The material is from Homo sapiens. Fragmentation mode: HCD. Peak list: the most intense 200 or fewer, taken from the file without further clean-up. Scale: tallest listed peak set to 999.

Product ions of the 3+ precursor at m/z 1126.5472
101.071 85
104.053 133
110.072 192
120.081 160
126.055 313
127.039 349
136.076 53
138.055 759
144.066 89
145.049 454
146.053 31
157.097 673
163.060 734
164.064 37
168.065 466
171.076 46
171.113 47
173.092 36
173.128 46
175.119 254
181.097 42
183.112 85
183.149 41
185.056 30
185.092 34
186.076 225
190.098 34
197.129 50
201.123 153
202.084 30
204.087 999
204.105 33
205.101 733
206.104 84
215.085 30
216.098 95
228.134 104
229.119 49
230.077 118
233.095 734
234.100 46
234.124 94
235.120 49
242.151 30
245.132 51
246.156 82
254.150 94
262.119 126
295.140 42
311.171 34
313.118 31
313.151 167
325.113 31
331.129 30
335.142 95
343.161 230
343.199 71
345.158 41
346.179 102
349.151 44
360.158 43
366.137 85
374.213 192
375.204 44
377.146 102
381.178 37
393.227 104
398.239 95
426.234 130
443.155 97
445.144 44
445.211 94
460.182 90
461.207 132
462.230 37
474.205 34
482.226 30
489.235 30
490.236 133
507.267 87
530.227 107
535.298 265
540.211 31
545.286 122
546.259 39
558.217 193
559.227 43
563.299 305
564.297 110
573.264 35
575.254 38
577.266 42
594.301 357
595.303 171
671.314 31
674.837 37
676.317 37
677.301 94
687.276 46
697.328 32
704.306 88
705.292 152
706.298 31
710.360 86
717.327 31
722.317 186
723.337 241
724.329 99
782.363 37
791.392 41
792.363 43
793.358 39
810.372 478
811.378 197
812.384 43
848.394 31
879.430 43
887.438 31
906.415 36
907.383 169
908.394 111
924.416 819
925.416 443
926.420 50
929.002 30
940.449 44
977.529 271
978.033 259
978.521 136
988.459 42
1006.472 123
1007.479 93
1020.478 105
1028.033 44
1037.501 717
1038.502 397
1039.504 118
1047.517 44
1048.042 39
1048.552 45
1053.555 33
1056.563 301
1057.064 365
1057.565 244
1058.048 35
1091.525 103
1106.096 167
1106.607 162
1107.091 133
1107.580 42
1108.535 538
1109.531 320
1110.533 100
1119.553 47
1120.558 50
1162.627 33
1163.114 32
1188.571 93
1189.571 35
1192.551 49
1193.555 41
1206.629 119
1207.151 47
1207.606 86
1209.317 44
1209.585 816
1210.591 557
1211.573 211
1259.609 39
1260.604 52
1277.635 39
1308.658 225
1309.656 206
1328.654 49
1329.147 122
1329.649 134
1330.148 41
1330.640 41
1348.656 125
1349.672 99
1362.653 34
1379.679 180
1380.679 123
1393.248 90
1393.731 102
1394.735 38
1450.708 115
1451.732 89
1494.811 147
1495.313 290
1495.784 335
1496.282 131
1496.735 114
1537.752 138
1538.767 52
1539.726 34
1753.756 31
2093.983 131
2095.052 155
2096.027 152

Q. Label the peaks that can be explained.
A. 175.119 = y1; 246.156 = y2; 393.227 = y3; 507.267 = y4; 594.301 = y5; 723.337 = y6; 810.372 = y7; 924.416 = y8; 1037.501 = y9; 1108.535 = y10; 1209.585 = y11; 1308.658 = y12; 1379.679 = y13; 1537.752 = y15; 1047.517 = y20++; 1328.654 = y25++; 233.095 = b2; 346.179 = b3; 461.207 = b4; 575.254 = b5; 722.317 = b6; 490.236 = y4-NH3; 792.363 = y7-H2O; 907.383 = y8-NH3; 1020.478 = y9-NH3; 546.259 = y10-NH3++; 1192.551 = y11-NH3; 1362.653 = y13-NH3; 215.085 = b2-H2O; 558.217 = b5-NH3; 704.306 = b6-H2O; 705.292 = b6-NH3; 205.101 = a2; 171.113 = int(AV); 173.092 = int(TA); 173.128 = int(LS-CO); 183.112 = int(LS-H2O); 201.123 = int(LS); 202.084 = int(NS); 216.098 = int(TN); 228.134 = int(NL); 229.119 = int(LD); 230.077 = int(DN); 234.124 = int(NF-CO); 235.120 = int(HP); 242.151 = int(QL); 245.132 = int(ML); 262.119 = int(NF); 295.140 = int(PTN-H2O); 313.151 = int(PTN); 343.161 = int(LDN); 343.199 = int(LSAA); 349.151 = int(SNF); 360.158 = int(MLD); 377.146 = int(DNF); 426.234 = int(PTNL); 474.205 = int(MLDN); 101.071 = immonium Q; 104.053 = immonium M; 110.072 = immonium H; 120.081 = immonium F; 206.104 = a2 M+1; 234.100 = b2 M+1; 595.303 = y5 M+1; 706.298 = b6-NH3 M+1; 811.378 = y7 M+1; 812.384 = y7 M+2; 908.394 = y8-NH3 M+1; 925.416 = y8 M+1; 926.420 = y8 M+2; 1038.502 = y9 M+1; 1039.504 = y9 M+2; 1109.531 = y10 M+1; 1110.533 = y10 M+2; 1193.555 = y11-NH3 M+1; 1210.591 = y11 M+1; 1309.656 = y12 M+1; 1329.147 = y25++ M+1; 1329.649 = y25++ M+2; 1330.148 = y25++ M+3; 1380.679 = y13 M+1; 1538.767 = y15 M+1

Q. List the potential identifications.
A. TMLDNFPTNLHPMSQLSAAVTALNSESNFAR (0.99)

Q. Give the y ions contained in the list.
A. y1, y2, y3, y4, y5, y6, y7, y8, y9, y10, y11, y12, y13, y15, y20 and y25.